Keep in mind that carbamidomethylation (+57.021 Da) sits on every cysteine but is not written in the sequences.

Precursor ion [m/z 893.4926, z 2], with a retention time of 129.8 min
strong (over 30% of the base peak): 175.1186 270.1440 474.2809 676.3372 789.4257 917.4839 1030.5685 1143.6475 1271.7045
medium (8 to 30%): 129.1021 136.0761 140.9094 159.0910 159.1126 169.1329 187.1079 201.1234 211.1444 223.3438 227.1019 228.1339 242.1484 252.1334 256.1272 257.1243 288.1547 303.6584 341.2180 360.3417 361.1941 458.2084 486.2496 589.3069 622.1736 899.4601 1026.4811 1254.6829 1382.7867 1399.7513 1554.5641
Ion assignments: {"175.1186": "y1", "361.1941": "y2", "474.2809": "y3", "589.3069": "y4", "676.3372": "y5", "789.4257": "y6", "917.4839": "y7", "1030.5685": "y8", "1143.6475": "y9", "1271.7045": "y10", "1399.7513": "y11", "201.1234": "b2", "288.1547": "b3", "899.4601": "y7-18", "1254.6829": "y10-17", "270.1440": "b3-18", "159.1126": "internal-SV-28", "187.1079": "internal-SV", "228.1339": "internal-VQ", "242.1484": "internal-QI", "257.1243": "internal-QQ", "159.0910": "imm. W"}
Likeliest peptide: LSSVQQILQLSDLWR (99%)
Chemical formula: C80H132N22O24
Calculated monoisotopic mass: 1784.9785 Da
Precursor mass error: -4.4 ppm
Backbone bonds with an ion: 13 of 14
Protein match: Uncharacterized protein KIAA2013 (KIAA2013, Q8IYS2)
Neutral mass: 1784.971 Da

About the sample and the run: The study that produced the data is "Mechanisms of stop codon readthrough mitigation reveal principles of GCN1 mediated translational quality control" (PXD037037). Organisms in this study: Caenorhabditis elegans and Homo sapiens. The peptides result from digestion with trypsin. Instrument: Q Exactive HF, HCD.